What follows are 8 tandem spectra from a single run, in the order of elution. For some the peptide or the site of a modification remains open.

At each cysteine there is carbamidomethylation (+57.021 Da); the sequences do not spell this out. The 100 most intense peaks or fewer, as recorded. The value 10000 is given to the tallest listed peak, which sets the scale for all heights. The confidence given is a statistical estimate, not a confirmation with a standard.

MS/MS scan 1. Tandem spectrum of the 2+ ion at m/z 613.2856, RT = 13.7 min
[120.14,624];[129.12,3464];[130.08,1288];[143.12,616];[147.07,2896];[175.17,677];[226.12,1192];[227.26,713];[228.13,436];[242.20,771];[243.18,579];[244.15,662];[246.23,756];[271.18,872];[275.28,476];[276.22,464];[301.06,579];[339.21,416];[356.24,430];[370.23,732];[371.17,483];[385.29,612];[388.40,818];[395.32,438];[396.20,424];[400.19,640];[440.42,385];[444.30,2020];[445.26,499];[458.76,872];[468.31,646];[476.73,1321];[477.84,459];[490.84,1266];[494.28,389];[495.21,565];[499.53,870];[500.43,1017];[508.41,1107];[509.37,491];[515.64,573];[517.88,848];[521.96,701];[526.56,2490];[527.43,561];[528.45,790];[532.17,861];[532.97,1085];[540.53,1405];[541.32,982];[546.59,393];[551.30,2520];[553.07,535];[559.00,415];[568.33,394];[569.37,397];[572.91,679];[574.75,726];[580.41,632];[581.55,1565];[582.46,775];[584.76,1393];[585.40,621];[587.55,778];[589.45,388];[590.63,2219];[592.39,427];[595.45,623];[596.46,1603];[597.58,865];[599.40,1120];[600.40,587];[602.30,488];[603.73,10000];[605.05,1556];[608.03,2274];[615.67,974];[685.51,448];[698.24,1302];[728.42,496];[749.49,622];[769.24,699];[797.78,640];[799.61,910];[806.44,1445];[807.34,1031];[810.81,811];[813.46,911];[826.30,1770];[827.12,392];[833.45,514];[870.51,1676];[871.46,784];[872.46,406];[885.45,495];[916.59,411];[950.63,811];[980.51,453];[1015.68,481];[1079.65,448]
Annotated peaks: none made
Call: none found

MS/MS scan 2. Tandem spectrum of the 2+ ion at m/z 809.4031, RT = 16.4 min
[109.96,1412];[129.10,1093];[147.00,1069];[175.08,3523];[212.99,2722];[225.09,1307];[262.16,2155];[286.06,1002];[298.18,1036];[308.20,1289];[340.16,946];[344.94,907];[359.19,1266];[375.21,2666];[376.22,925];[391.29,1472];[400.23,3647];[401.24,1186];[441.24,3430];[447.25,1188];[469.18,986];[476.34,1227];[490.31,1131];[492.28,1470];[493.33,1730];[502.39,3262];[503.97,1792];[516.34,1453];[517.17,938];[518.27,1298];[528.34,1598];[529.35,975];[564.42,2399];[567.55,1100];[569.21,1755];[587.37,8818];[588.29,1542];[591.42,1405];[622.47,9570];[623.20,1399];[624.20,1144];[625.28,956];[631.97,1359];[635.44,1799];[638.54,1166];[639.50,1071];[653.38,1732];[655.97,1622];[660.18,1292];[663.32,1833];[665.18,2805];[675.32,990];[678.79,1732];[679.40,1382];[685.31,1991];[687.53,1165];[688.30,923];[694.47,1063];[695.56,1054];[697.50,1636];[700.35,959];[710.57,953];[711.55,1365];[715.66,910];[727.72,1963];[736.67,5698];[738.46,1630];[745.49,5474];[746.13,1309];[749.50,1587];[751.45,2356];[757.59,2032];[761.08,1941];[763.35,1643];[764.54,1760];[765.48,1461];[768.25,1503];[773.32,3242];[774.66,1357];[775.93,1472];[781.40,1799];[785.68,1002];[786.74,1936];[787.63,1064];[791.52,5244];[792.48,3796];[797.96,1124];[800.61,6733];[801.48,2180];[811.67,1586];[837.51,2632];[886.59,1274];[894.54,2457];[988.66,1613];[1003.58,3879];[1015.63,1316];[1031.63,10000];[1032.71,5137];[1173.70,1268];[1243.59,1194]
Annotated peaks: y2 at 262.16 | y3 at 375.21 | y4 at 490.31 | y5 at 587.37 | y7 at 781.40 | y7^2 at 391.29 | y12^2 at 697.50 | b2 at 225.09 | b3 at 340.16 | b6 at 738.46 | b7 at 837.51 | b8 at 894.54 | b9 at 1031.63 | b11 at 1243.59 | b11^2 at 622.47 | b13^2 at 736.67 | precursor-H2O^2 at 800.61 | y3 13C at 376.22 | y5 13C at 588.29 | b9 13C at 1032.71
Call: SHDRELVGHPDIDK
Match confidence: 0.99
Other possibilities: -

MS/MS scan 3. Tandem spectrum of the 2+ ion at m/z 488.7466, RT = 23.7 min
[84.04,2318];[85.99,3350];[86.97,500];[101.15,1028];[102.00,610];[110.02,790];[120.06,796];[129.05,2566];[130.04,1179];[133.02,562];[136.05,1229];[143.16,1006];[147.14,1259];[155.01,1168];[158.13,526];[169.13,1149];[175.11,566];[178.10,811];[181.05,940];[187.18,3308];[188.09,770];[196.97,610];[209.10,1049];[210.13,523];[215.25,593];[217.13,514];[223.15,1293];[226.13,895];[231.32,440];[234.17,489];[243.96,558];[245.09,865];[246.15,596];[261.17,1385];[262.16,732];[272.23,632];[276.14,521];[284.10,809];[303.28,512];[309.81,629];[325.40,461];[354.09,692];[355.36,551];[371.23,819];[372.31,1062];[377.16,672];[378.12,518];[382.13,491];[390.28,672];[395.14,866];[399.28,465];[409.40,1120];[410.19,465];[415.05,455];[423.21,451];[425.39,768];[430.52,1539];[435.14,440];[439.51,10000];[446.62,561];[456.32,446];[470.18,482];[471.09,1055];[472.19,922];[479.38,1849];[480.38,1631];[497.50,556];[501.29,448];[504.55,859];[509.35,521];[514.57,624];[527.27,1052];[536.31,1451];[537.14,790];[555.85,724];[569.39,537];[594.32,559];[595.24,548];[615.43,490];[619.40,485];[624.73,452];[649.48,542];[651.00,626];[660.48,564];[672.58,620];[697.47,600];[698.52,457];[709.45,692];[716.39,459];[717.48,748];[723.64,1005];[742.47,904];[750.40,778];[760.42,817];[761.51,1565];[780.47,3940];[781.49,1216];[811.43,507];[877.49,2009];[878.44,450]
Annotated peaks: y1 at 175.11 | y3 at 409.40 | y5 at 594.32 | y6 at 723.64 | y7 at 780.47 | y8 at 877.49 | y8^2 at 439.51 | b5-H2O at 479.38 | b7-H2O at 697.47 | a2 at 169.13 | a3 at 226.13 | imm(F) at 120.06 | y7 13C at 781.49 | y8 13C at 878.44
Call: VPGENAFSR
Match confidence: 0.99
Other possibilities: -

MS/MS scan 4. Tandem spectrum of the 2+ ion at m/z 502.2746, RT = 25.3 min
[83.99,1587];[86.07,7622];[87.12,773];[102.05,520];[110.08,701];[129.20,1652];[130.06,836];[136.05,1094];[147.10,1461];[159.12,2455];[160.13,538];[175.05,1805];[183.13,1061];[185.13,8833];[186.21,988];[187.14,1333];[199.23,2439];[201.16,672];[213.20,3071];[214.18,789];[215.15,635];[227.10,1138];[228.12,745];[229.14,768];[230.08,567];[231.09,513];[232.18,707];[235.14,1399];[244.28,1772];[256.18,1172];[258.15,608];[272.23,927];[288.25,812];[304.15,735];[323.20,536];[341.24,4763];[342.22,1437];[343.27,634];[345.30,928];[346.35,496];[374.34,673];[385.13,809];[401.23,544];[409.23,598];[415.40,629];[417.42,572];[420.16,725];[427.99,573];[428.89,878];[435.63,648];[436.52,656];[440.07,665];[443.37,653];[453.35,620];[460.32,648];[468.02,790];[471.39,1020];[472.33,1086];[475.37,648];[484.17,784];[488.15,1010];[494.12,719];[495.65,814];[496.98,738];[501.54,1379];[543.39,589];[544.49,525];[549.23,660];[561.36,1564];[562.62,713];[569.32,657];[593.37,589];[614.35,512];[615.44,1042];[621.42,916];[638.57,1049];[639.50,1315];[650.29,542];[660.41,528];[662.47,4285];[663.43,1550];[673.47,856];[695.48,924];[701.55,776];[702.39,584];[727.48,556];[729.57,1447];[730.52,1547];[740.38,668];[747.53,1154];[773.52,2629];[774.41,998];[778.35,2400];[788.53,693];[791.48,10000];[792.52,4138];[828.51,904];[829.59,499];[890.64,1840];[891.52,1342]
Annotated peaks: y1 at 175.05 | y2 at 232.18 | y3 at 345.30 | y5 at 561.36 | y6 at 662.47 | y7 at 791.48 | y8 at 890.64 | b2 at 213.20 | b3 at 342.22 | b4 at 443.37 | y5-H2O at 543.39 | a2 at 185.13 | y6 13C at 663.43 | y7 13C at 792.52 | y8 13C at 891.52
Call: LVETSELGR
Match confidence: 0.95
Other possibilities: -

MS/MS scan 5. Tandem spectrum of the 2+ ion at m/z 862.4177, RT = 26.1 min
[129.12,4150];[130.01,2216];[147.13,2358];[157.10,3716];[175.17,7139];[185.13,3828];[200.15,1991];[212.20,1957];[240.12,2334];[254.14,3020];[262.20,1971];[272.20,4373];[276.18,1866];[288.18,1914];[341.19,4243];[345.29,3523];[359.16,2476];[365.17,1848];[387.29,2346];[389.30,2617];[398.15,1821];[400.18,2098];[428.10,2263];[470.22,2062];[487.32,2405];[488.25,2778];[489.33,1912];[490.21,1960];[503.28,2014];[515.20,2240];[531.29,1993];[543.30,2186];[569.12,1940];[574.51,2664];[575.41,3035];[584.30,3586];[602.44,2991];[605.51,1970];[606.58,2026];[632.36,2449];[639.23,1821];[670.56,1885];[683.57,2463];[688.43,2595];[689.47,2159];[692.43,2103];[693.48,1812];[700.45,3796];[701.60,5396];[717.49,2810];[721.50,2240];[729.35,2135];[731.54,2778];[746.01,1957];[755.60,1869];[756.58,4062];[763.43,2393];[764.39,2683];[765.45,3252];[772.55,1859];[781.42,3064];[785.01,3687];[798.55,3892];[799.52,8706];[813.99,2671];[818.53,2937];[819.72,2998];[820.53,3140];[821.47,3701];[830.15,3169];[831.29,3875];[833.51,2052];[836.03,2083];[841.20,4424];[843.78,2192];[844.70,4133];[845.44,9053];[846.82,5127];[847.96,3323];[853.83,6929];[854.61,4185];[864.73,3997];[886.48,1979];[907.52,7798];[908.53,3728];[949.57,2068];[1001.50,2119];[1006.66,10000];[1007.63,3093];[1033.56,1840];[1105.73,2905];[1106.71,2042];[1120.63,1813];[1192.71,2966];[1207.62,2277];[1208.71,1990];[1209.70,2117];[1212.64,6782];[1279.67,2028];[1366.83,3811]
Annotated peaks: y1 at 175.17 | y2 at 272.20 | y3 at 359.16 | y4 at 488.25 | y6 at 692.43 | y11 at 1209.70 | y11^2 at 605.51 | b4 at 515.20 | b5 at 602.44 | b6 at 717.49 | y1-H2O at 157.10 | y2-H2O at 254.14 | y4-H2O at 470.22 | b2-H2O at 240.12 | b5-H2O at 584.30 | a1 at 129.12 | a4 at 487.32 | precursor-H2O^2 at 853.83
Call: RTQESDLTTFGESPR
Match confidence: 0.90
Other possibilities: -

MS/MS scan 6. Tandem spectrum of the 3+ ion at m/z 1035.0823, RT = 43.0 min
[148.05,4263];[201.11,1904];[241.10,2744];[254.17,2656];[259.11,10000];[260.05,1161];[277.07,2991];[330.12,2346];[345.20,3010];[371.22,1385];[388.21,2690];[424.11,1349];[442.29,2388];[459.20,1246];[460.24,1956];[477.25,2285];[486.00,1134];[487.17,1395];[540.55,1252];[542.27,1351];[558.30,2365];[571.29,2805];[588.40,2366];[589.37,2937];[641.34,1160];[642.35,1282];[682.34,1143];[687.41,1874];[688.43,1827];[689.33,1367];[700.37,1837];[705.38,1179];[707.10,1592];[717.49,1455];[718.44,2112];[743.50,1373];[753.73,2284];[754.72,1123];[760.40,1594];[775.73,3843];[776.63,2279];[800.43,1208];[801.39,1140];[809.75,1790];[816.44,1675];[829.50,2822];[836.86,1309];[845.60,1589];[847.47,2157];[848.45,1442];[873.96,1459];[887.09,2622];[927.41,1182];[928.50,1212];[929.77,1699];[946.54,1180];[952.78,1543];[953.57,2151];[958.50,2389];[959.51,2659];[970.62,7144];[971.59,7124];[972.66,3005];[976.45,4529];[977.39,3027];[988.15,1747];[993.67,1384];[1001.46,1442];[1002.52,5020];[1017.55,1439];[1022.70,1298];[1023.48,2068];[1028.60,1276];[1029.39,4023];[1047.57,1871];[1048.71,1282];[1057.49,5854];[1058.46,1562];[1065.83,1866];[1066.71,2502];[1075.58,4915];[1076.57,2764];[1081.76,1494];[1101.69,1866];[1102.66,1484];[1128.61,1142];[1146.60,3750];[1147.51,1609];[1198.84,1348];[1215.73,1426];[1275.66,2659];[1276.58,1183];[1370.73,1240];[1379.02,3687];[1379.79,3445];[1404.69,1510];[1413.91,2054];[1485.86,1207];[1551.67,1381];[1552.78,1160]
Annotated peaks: none made
Call: not identified

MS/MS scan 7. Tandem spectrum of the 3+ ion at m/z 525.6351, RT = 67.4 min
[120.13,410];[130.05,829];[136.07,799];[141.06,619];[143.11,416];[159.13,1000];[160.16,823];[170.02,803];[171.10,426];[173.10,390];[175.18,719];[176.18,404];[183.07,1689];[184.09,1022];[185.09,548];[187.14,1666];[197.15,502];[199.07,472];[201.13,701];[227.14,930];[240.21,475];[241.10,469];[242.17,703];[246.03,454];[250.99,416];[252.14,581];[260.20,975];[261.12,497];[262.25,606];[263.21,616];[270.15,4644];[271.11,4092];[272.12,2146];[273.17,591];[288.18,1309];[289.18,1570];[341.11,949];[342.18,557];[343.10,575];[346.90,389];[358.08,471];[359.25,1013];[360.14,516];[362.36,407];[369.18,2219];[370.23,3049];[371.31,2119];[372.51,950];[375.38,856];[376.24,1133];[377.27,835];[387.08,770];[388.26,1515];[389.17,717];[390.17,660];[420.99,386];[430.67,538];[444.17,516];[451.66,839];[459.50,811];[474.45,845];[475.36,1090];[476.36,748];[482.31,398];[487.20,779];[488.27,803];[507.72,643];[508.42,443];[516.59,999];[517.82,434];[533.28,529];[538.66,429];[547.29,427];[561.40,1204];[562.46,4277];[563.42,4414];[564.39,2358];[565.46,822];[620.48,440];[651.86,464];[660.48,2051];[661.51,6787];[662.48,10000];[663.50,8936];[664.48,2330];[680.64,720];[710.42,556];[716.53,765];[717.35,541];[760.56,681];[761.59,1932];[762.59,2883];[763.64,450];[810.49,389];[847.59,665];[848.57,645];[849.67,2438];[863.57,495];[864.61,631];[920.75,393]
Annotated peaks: none made
Call: no peptide assigned

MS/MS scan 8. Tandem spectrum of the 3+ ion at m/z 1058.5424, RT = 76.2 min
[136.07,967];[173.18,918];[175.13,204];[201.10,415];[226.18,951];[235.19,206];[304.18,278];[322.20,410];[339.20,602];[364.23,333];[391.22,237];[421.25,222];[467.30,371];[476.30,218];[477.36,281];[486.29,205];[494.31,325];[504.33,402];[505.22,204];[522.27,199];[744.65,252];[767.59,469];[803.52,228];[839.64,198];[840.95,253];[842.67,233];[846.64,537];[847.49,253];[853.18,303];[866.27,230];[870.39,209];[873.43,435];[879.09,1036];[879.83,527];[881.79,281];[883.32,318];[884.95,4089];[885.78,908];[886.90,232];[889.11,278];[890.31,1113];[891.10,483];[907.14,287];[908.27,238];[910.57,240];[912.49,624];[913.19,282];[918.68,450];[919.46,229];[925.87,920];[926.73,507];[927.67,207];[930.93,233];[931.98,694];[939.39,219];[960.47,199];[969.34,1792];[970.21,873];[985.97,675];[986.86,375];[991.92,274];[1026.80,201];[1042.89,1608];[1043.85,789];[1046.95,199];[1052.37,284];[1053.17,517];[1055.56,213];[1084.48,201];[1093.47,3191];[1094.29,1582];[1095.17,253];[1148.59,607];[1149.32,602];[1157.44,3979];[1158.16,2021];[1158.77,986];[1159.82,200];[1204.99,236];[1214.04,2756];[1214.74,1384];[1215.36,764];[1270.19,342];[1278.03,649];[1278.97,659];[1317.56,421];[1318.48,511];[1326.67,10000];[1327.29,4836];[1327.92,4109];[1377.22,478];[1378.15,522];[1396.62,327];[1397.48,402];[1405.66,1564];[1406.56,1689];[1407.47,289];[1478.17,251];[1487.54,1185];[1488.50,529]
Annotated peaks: none made
Call: not identified

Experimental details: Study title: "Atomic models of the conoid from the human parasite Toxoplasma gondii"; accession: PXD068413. Sample organism: Toxoplasma gondii. The peptides result from digestion with trypsin. Instrument | Orbitrap Eclipse. Low-resolution MS/MS; allow 0.5 m/z on fragment masses.